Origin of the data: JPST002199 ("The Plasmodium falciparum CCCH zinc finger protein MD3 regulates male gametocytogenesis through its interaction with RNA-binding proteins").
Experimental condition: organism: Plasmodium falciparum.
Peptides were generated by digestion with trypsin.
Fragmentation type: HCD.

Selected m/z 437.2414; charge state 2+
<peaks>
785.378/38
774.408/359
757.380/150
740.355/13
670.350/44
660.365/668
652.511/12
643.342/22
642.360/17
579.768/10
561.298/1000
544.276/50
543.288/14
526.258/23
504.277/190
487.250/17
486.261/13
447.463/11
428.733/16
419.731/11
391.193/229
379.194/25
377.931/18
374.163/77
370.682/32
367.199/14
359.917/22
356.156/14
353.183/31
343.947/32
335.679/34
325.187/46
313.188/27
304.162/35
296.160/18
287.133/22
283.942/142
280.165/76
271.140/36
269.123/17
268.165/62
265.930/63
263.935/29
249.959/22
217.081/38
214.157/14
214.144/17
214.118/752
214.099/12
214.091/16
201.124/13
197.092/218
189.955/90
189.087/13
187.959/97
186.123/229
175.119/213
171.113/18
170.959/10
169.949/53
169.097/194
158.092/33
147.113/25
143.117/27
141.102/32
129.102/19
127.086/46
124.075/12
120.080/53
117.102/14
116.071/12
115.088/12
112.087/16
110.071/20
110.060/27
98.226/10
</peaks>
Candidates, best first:
#1 VNVGLSER, probability 0.99
Molecular formula: C36H64N12O13
Explained intensity: 75%
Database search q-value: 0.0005
Precursor neutral mass: 872.468 Da
Stretches of unproven order: none
What each peak is: y1+ +R (175.12) | y2+ +E (304.16) | y3+ +S (391.19) | y4+ +L (504.28) | y5+ +G (561.30) | y6+ +V (660.37) | y7+ +N (774.41) | b2+ +VN (214.12) | b3+ +V (313.19) | y1-NH3+ (158.09) | y2-NH3+ (287.13) | y3-NH3+ (374.16) | y4-H2O+ (486.26) | y4-NH3+ (487.25) | y5-H2O+ (543.29) | y5-NH3+ (544.28) | y6-H2O+ (642.36) | y6-NH3+ (643.34) | y7-NH3+ (757.38) | y7-NH3++ (379.19) | b2-NH3+ (197.09) | b3-NH3+ (296.16) | b4-NH3+ (353.18) | a2+ (186.12) | p-NH3++ (428.73) | internal GL-CO (143.12) | internal GL (171.11) | internal SE-CO (189.09) | internal LS (201.12) | internal SE (217.08) | internal NVG (271.14) | R-NH3 immonium (112.09)